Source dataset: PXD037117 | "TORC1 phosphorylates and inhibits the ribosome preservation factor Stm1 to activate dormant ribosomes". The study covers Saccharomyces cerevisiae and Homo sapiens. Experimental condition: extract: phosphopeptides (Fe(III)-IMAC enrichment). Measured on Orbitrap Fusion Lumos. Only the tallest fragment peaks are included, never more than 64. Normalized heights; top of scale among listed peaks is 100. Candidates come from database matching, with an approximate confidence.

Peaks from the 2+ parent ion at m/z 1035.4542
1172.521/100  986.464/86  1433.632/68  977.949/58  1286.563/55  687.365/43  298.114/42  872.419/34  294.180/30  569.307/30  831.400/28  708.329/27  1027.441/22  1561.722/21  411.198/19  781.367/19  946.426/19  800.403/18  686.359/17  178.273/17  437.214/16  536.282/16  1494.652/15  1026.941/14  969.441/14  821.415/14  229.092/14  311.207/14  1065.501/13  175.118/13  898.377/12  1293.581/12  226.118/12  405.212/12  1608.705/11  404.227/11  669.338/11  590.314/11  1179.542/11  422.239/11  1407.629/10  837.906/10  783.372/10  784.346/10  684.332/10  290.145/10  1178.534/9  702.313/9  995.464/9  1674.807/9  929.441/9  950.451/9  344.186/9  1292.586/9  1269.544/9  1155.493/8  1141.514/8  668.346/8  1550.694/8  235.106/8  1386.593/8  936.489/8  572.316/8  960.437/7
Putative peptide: NNS[Phospho]LKFNPEDFDFQFK
Assignment confidence: secure
Lower-ranked matches: n/a
Calculated monoisotopic mass: 2068.8932 Da | Error: +0.3 ppm | Bonds covered: 12 of 15 | Residues the ladder does not order: P8-E9, F15-K16
Fragment annotation: 294.180 (y2), 422.239 (y3), 569.307 (y4), 684.332 (y5), 831.400 (y6), 946.426 (y7), 1172.521 (y9), 1286.563 (y10), 1433.632 (y11), 1561.722 (y12), 781.367 (y12++), 1674.807 (y13), 837.906 (y13++), 229.092 (b2), 898.377 (b7), 404.227 (y3-H2O), 405.212 (y3-NH3), 1155.493 (y9-NH3), 1269.544 (y10-NH3), 872.419 (y14-H3PO4++), 929.441 (y15-H3PO4++), 298.114 (b3-H3PO4), 411.198 (b4-H3PO4), 686.359 (b6-H3PO4), 800.403 (b7-H3PO4), 1141.514 (b10-H3PO4), 702.313 (b12-H3PO4++), 1550.694 (b13-H3PO4), 986.464 (parent-H3PO4++), 1026.941 (parent-NH3++), 1027.441 (parent-NH3++ M+1)